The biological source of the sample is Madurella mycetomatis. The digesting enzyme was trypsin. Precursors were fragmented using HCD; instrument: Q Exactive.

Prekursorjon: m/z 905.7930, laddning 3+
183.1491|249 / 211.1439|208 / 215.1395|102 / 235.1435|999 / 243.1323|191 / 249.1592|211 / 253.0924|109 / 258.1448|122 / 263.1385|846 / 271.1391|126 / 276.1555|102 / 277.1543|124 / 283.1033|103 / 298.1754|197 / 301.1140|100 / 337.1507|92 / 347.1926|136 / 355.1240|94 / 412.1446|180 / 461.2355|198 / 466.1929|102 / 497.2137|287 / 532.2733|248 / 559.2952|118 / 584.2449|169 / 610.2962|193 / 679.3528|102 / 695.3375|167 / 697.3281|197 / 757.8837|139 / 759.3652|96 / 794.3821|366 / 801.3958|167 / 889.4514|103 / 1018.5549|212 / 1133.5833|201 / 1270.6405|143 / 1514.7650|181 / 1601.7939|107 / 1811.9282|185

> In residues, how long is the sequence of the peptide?
Peptide length = 24 residues.

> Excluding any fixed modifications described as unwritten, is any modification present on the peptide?
None to report.

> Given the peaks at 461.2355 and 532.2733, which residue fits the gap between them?
The match is alanine (A): gap 71.0378, residue mass 71.0371.

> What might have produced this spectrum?
VYIEENGVPISPFHDIPLYANAEK
Certainty: near certain, 99%

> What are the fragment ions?
| m/z | ion |
|---|---|
| 183.1491 | int(PI-CO) |
| 211.1439 | int(PI) |
| 215.1395 | int(IE-CO) |
| 235.1435 | a2 |
| 243.1323 | int(IE) |
| 249.1592 | int(YI-CO) |
| 253.0924 | int(HD) |
| 258.1448 | y2-H2O |
| 263.1385 | b2 |
| 271.1391 | int(NGV) |
| 276.1555 | y2 |
| 277.1543 | int(YI) |
| 283.1033 | int(ENG-H2O) |
| 298.1754 | int(PIS) |
| 301.1140 | int(ENG) |
| 347.1926 | y3 |
| 461.2355 | y4 |
| 497.2137 | int(PFHD) |
| 532.2733 | y5 |
| 610.2962 | int(PFHDI) |
| 679.3528 | int(PISPFH) |
| 695.3375 | y6 |
| 757.8837 | y13²⁺ |
| 801.3958 | y14²⁺ |
| 1018.5549 | y9 |
| 1133.5833 | y10 |
| 1270.6405 | y11 |
| 1514.7650 | y13 |
| 1601.7939 | y14 |
| 1811.9282 | y16 |

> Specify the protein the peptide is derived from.
Inorganic pyrophosphatase (MMYC01_205040, A0A175W3S0), residues 157 to 180.

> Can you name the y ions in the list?
y2, y3, y4, y5, y6, y9, y10, y11, y13, y14 and y16.

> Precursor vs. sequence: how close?
Calculation gives m/z 905.7937, hence an error of -0.7 ppm.